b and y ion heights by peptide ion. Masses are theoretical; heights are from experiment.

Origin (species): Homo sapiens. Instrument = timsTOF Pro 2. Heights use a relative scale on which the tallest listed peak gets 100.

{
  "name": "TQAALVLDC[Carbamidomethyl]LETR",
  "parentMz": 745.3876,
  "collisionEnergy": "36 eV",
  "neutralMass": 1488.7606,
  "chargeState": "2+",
  "data": [[230.11, 42.5, "b2"], [276.17, 64.1, "y2"], [301.15, 100.0, "b3"], [372.19, 82.6, "b4"], [405.21, 35.3, "y3"], [485.27, 74.3, "b5"], [584.34, 47.9, "b6"], [678.32, 35.3, "y5"], [697.42, 38.3, "b7"], [793.35, 47.9, "y6"], [906.43, 86.2, "y7"], [1005.50, 31.7, "y8"], [1118.59, 82.0, "y9"], [1189.62, 50.3, "y10"], [1260.66, 28.7, "y11"]]
}

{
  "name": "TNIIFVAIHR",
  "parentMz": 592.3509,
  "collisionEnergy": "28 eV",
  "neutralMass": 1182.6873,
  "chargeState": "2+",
  "data": [[216.10, 68.2, "b2"], [329.18, 60.6, "b3"], [425.26, 19.1, "y3"], [442.27, 55.9, "b4"], [496.30, 72.9, "y4"], [589.33, 70.4, "b5"], [595.37, 70.4, "y5"], [688.40, 27.5, "b6"], [742.44, 100.0, "y6"], [759.44, 51.7, "b7"], [855.52, 71.6, "y7"], [872.52, 41.5, "b8"], [968.60, 45.3, "y8"], [1009.58, 68.2, "b9"]]
}

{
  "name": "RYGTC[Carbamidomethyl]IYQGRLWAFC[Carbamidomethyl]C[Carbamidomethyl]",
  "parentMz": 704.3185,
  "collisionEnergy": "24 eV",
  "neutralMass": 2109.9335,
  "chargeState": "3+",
  "data": [[319.64, 100.0, "b5++"], [339.08, 82.2, "y2"], [486.15, 68.5, "y3"], [521.74, 70.3, "b8++"], [557.18, 53.4, "y4"], [628.30, 53.0, "b10++"], [684.85, 74.0, "b11++"], [743.26, 45.2, "y5"], [751.36, 46.6, "b6"], [777.89, 85.8, "b12++"], [813.40, 63.5, "b13++"], [886.94, 86.3, "b14++"], [966.95, 63.0, "b15++"], [1012.45, 33.8, "y7"], [1069.47, 11.4, "y8"]]
}

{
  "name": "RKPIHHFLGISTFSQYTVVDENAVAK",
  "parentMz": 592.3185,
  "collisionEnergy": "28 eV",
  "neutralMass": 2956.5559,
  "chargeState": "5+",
  "data": [[218.15, 44.1, "y2"], [317.22, 41.8, "y3"], [373.69, 21.4, "y7++"], [385.23, 41.8, "b6++"], [388.26, 54.7, "y4"], [458.77, 48.2, "b7++"], [472.76, 41.5, "y9++"], [495.34, 32.7, "b4"], [502.30, 33.3, "y5"], [515.31, 38.6, "b8++"], [543.82, 100.0, "b9++"], [600.36, 74.9, "b10++"], [631.34, 38.6, "y6"], [632.40, 31.9, "b5"], [643.88, 34.5, "b11++"], [694.40, 42.4, "b12++"], [746.37, 56.2, "y7"], [767.94, 50.9, "b13++"], [811.45, 43.0, "b14++"], [845.44, 50.6, "y8"], [875.48, 34.5, "b15++"], [944.50, 30.4, "y9"], [957.01, 34.5, "b16++"], [1045.55, 35.4, "y10"], [1057.07, 24.6, "b18++"], [1199.72, 22.2, "b10"], [1208.62, 34.2, "y11"]]
}

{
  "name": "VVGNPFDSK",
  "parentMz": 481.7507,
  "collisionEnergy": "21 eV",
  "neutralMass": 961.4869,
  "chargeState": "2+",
  "data": [[496.24, 100.0, "y4"], [593.29, 87.1, "y5"], [707.34, 62.2, "y6"], [764.36, 83.4, "y7"], [863.43, 73.6, "y8"]]
}

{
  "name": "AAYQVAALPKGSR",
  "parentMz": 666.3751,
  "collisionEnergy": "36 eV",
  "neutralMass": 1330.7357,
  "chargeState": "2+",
  "data": [[434.20, 52.7, "b4"], [447.27, 33.5, "y4"], [533.27, 43.7, "b5"], [544.32, 92.8, "y5"], [604.31, 40.7, "b6"], [657.40, 52.1, "y6"], [675.35, 52.7, "b7"], [728.44, 49.1, "y7"], [788.43, 59.9, "b8"], [799.48, 89.2, "y8"], [898.55, 100.0, "y9"], [1026.61, 35.3, "y10"], [1189.67, 18.6, "y11"]]
}

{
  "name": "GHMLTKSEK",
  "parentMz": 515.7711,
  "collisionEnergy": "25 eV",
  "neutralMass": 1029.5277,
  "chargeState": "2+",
  "data": [[326.13, 100.0, "b3"], [491.28, 80.3, "y4"], [592.33, 94.3, "y5"], [668.35, 64.4, "b6"], [705.41, 72.6, "y6"], [755.39, 64.4, "b7"], [836.45, 96.8, "y7"], [884.43, 34.4, "b8"]]
}

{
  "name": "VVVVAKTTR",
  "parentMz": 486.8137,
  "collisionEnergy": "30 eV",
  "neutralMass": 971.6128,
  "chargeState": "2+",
  "data": [[298.21, 31.7, "b3"], [505.31, 41.7, "y4"], [576.35, 43.3, "y5"], [675.41, 100.0, "y6"], [774.48, 46.2, "y7"], [873.55, 27.5, "y8"]]
}